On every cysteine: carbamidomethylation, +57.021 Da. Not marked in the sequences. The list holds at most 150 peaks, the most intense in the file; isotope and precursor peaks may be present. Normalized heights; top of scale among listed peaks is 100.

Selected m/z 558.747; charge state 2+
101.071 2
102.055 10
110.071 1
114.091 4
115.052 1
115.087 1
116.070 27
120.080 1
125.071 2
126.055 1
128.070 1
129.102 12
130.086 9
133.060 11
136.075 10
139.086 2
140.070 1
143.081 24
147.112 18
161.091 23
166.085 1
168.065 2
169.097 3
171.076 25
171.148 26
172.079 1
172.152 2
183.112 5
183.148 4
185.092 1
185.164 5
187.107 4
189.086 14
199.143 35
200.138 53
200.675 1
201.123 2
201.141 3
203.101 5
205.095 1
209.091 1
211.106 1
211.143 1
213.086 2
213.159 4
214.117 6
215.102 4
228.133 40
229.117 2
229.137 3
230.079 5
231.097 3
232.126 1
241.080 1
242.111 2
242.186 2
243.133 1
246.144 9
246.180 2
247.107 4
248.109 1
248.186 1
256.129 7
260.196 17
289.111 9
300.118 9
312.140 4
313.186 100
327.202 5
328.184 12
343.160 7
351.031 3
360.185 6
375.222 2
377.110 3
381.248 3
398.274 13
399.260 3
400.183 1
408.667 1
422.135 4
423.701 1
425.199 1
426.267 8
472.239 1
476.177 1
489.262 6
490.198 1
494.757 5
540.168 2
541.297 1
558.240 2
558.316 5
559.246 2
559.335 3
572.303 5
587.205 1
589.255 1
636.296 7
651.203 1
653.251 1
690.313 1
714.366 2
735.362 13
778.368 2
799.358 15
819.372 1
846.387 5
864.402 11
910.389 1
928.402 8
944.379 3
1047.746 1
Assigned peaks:
y1 +K: 147.112
y2 +L: 260.196
y3 +D: 375.222
y4 +N: 489.262
y5 +M(ox): 636.296
y6 +Y: 799.358
y6++: 400.183
y7 +E: 928.402
b2 +ST: 189.086
y1-H2O: 129.102
y1-NH3: 130.086
y2-H2O: 242.186
y4-NH3: 472.239
y5-CH4SO: 572.303
y6-CH4SO: 735.362
y7-CH4SO: 864.402
y7-H2O: 910.389
b2-H2O: 171.076
b3-H2O: 300.118
a2: 161.091
internal-NDL: 343.160
internal-M(ox)ND: 377.110
internal-YM(ox)ND: 540.168
Imm-E: 102.055
Imm-Y: 136.075
b2-H2O isotope: 172.079
Candidate: STEYM(ox)NDLK (confidence 99%)
Chemical formula: C46H73N11O19S
Matched intensity: 30%
Bond coverage: 7 of 8
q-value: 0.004
Neutral mass: 1115.479 Da
Residues the ladder does not order: S1-T2

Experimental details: The digesting enzyme was trypsin. Acquisition instrument: Q Exactive. Where isotope peaks gave a fragment's charge, it was converted to its singly charged m/z.